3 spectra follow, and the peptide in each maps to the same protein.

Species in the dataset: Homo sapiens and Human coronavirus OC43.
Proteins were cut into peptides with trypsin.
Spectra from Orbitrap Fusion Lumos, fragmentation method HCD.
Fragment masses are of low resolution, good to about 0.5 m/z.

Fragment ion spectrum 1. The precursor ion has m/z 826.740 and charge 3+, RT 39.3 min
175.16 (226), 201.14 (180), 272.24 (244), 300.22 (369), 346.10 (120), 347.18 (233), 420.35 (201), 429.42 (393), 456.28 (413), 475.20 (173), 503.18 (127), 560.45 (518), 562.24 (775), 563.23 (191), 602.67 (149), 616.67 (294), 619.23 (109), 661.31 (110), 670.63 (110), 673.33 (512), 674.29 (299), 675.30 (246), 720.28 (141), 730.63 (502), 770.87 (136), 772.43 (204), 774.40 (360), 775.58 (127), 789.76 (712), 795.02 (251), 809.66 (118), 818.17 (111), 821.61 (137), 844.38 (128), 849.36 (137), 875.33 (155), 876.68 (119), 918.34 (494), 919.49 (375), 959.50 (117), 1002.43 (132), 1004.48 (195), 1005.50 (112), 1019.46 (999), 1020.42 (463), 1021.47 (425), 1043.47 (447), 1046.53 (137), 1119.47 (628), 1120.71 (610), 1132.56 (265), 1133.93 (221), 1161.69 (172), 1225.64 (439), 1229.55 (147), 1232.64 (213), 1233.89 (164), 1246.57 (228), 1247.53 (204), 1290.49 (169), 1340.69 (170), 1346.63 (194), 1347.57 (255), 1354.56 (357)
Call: RSATSGLTTEDLNLTENISQGDR (99%)
Fragment matches: 175.16 -> y1, 347.18 -> y3, 475.20 -> y4, 503.18 -> b5, 560.45 -> b11^2, 562.24 -> y5, 563.23 -> y5+i, 616.67 -> b12^2, 673.33 -> b7, 675.30 -> y6, 730.63 -> b14^2, 774.40 -> b8, 775.58 -> b8+i, 875.33 -> b9, 918.34 -> y8, 1002.43 -> y9-NH3 or b19^2, 1004.48 -> b10, 1005.50 -> b10+i, 1019.46 -> y9, 1020.42 -> y9+i, 1119.47 -> b11, 1132.56 -> y10, 1161.69 -> y22^2, 1229.55 -> y11-NH3, 1232.64 -> b12, 1246.57 -> y11, 1247.53 -> y11+i, 1346.63 -> b13

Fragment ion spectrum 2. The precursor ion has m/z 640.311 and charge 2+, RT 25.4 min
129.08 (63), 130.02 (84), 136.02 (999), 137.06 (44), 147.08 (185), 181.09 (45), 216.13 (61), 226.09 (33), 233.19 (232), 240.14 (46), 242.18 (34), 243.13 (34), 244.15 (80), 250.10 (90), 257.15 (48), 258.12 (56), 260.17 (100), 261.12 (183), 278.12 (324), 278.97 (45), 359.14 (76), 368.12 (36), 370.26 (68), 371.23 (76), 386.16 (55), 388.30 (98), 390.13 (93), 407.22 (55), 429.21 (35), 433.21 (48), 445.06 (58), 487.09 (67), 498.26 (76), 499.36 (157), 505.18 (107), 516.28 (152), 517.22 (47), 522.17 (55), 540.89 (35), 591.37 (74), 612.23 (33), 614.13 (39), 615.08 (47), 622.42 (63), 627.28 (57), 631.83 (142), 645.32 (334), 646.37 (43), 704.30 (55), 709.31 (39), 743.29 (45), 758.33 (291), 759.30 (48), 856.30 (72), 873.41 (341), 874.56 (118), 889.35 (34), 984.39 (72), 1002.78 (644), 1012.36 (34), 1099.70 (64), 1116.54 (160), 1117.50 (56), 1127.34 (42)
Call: YNEDLEQQIK (99%)
Fragment matches: 129.08 -> y1-H2O, 130.02 -> y1-NH3, 147.08 -> y1, 242.18 -> y2-H2O, 243.13 -> y2-NH3, 250.10 -> a2, 260.17 -> y2, 261.12 -> b2-NH3, 278.12 -> b2, 370.26 -> y3-H2O, 371.23 -> y3-NH3, 388.30 -> y3, 390.13 -> b3-NH3, 407.22 -> b3, 498.26 -> y4-H2O, 499.36 -> y4-NH3, 505.18 -> b4-NH3, 516.28 -> y4, 517.22 -> y4+i, 522.17 -> b4, 627.28 -> y5-H2O, 645.32 -> y5, 646.37 -> y5+i, 758.33 -> y6, 759.30 -> y6+i, 873.41 -> y7, 874.56 -> y7+i, 984.39 -> y8-H2O, 1116.54 -> y9, 1117.50 -> y9+i

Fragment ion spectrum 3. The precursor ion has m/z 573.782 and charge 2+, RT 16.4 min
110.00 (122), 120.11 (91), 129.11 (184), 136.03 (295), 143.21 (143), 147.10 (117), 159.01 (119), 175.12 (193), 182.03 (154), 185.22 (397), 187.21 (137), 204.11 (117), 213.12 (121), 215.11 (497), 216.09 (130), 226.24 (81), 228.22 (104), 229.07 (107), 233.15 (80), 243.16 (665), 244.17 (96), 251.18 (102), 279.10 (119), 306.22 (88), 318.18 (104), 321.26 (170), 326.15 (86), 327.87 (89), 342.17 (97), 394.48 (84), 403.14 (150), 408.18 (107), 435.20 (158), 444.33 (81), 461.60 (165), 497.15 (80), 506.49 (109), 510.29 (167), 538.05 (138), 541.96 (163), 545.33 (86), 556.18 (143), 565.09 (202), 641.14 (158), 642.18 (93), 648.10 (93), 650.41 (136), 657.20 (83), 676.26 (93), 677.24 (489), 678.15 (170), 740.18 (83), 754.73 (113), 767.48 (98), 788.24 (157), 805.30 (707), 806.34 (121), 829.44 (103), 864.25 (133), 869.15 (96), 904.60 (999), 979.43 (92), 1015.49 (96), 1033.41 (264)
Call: IEVQNQEMR (99%)
Fragment matches: 175.12 -> y1, 215.11 -> a2, 243.16 -> b2, 306.22 -> y2, 342.17 -> b3, 403.14 -> y6^2, 435.20 -> y3, 565.09 -> prec-H2O^2, 677.24 -> y5, 678.15 -> y5+i, 805.30 -> y6, 806.34 -> y6+i, 904.60 -> y7, 1015.49 -> y8-H2O, 1033.41 -> y8

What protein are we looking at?
Centrosomal protein of 290 kDa (CEP290, O15078, Homo sapiens).